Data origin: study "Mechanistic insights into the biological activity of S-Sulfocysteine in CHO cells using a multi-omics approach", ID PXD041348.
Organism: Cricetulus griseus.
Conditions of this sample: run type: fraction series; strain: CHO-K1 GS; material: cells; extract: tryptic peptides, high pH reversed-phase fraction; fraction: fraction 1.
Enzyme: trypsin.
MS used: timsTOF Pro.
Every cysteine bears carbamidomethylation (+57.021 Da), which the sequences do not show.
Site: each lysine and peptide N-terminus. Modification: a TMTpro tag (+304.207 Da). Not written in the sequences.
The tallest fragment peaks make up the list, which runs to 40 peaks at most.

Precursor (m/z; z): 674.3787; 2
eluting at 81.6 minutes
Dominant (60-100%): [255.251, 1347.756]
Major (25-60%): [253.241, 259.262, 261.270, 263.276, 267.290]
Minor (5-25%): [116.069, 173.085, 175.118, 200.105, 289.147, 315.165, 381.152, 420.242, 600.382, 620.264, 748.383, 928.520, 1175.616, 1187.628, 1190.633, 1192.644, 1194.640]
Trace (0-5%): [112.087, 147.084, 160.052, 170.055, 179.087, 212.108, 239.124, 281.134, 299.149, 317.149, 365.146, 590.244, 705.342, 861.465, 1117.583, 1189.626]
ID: DAQEILQAR
Assignment confidence: 60%
Neutral mass: 1346.743 Da
Assignments: 112.087 [imm. R-NH3]; 175.118 [y1]; 420.242 [b1]; 600.382 [y5]; 748.383 [b4]; 861.465 [b5]; 928.520 [y8]; 1347.756 [precursor]